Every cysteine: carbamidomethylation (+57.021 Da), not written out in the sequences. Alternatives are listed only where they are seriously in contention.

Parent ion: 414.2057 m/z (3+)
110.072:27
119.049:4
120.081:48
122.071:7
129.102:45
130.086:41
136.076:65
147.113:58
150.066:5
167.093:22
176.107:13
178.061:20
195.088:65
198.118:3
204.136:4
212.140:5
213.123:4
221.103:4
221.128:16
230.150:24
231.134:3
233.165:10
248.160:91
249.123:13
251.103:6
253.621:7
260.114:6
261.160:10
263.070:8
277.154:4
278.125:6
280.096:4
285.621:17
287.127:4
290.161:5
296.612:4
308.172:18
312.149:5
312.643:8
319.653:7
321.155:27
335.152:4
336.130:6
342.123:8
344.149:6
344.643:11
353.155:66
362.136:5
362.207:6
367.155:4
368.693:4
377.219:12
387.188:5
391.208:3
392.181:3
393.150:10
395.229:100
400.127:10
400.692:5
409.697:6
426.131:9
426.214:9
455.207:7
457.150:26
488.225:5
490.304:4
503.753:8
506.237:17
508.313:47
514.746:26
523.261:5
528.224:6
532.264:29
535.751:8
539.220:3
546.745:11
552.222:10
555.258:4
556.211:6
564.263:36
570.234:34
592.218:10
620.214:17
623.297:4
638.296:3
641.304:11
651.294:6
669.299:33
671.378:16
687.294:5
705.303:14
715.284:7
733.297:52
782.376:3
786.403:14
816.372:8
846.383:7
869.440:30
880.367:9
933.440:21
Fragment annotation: 147.11 y1 | 248.16 y2 | 395.23 y3 | 198.12 y3++ | 508.31 y4 | 671.38 y5 | 786.40 y6 | 933.44 y7 | 535.75 y8++ | 564.26 y9++ | 308.17 b3 | 455.21 b4 | 570.23 b5 | 285.62 b5++ | 733.30 b6 | 367.16 b6++ | 846.38 b7 | 129.10 y1-H2O | 130.09 y1-NH3 | 230.15 y2-H2O | 231.13 y2-NH3 | 377.22 y3-H2O | 490.30 y4-H2O | 869.44 y7-CH4SO | 503.75 y8-CH4SO++ | 532.26 y9-CH4SO++ | 555.26 y9-H2O++ | 290.16 b3-H2O | 391.21 b4-CH4SO | 506.24 b5-CH4SO | 552.22 b5-H2O | 669.30 b6-CH4SO | 715.28 b6-H2O | 488.23 b8-H2O++ | 705.30 a6 | 167.09 internal GH-CO | 195.09 internal GH | 221.13 internal FT-CO | 233.17 internal LF-CO | 249.12 internal FT | 261.16 internal LF | 263.07 internal M[Oxidation]D | 277.15 internal YL | 342.12 internal GHM[Oxidation] | 362.21 internal LFT | 392.18 internal DYL | 400.13 internal HM[Oxidation]D | 426.13 internal M[Oxidation]DY | 457.15 internal GHM[Oxidation]D | 539.22 internal M[Oxidation]DYL | 110.07 H immonium | 120.08 F immonium | 136.08 Y immonium
Peptide call: LGHM[Oxidation]DYLFTK [99%]
PTMs: oxidation on M4; Molecular formula: C57H85N13O16S; Calculated monoisotopic mass: 1239.5958 Da; Protein match: Uroplakin-1a (UPK1A, O00322); Protein's organism: Homo sapiens; Order not fixed by the main ion series: none

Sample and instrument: The biological material was derived from Homo sapiens. Protein cleavage by trypsin. Note that fragmentation was by HCD.